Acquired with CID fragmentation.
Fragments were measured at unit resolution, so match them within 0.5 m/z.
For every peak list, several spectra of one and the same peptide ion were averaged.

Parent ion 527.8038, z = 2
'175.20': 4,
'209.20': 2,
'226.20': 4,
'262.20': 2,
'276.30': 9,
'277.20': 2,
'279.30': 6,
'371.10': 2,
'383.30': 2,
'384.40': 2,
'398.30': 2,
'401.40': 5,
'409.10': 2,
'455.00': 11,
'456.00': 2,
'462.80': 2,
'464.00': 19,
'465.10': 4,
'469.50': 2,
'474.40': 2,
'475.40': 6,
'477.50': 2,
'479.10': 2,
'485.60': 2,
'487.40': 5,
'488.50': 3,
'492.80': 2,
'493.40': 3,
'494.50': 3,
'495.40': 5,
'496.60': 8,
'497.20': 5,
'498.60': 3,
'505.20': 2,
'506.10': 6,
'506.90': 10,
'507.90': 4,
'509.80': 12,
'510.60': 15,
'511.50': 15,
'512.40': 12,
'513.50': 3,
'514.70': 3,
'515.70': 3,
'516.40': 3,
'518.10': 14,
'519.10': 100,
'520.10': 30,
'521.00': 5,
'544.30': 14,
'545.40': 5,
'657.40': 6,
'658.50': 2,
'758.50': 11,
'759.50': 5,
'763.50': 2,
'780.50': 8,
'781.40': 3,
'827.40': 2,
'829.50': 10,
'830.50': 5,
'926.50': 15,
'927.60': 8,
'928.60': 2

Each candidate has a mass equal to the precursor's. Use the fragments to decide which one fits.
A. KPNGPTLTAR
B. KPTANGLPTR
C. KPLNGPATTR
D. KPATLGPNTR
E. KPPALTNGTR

Choice D (KPATLGPNTR). The b and y ion matches total 7 for A, 9 for B, 8 for C, 12 for D and 7 for E.

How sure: 99%
Assignments: p-H2O(2+) at 519.10, y9(2+) at 464.00, b5 at 511.50, y9 at 926.50, y5 at 544.30, y7 at 758.50, y9-H2O(2+) at 455.00, y8 at 829.50, y2 at 276.30, y9 iso1 at 927.60, y6 at 657.40, b3-H2O at 279.30, y7 iso1 at 759.50, y8 iso1 at 830.50, y4 at 487.40, y5 iso1 at 545.40, b2 at 226.20, y1 at 175.20, b5-H2O at 493.40, y6 iso1 at 658.50, b4 at 398.30, b2-NH3 at 209.20